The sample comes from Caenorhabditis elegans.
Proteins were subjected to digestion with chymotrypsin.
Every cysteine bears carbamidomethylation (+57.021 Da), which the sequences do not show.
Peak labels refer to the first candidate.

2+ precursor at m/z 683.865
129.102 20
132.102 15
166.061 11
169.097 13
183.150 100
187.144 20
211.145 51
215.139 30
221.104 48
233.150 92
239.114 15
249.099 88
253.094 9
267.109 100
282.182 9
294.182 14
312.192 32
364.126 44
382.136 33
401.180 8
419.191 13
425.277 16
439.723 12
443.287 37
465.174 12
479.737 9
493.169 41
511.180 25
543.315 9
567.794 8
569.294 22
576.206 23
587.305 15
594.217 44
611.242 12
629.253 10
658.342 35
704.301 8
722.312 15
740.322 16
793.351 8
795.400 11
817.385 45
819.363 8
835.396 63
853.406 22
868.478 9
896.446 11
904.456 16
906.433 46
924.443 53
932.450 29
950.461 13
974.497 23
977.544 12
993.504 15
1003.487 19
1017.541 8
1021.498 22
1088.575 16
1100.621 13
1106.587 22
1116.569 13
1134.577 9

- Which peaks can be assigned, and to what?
  267.109 -> b2, 183.150 -> PI-CO internal, 233.150 -> y2, 249.099 -> b2-H2O, 835.396 -> b7-H2O, 924.443 -> b8, 211.145 -> PI internal, 906.433 -> b8-H2O, 364.126 -> b3-H2O, 594.217 -> b5-H2O, 493.169 -> b4-H2O, 443.287 -> y4, 382.136 -> b3, 312.192 -> PIT internal, 215.139 -> y2-H2O, 511.180 -> b4, 1021.498 -> b9, 1106.587 -> a10, 853.406 -> b7, 1003.487 -> b9-H2O, 425.277 -> y4-H2O, 740.322 -> b6, 722.312 -> b6-H2O, 993.504 -> a9, 239.114 -> a2, 132.102 -> y1, 294.182 -> PIT-H2O internal, 169.097 -> AP internal, 1116.569 -> b10-H2O, 1100.621 -> y10, 896.446 -> a8, 253.094 -> HD internal, 1134.577 -> b10, 282.182 -> LAP internal, 567.794 -> b10²⁺

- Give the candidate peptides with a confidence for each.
  1) EHDETKLAPITL | secure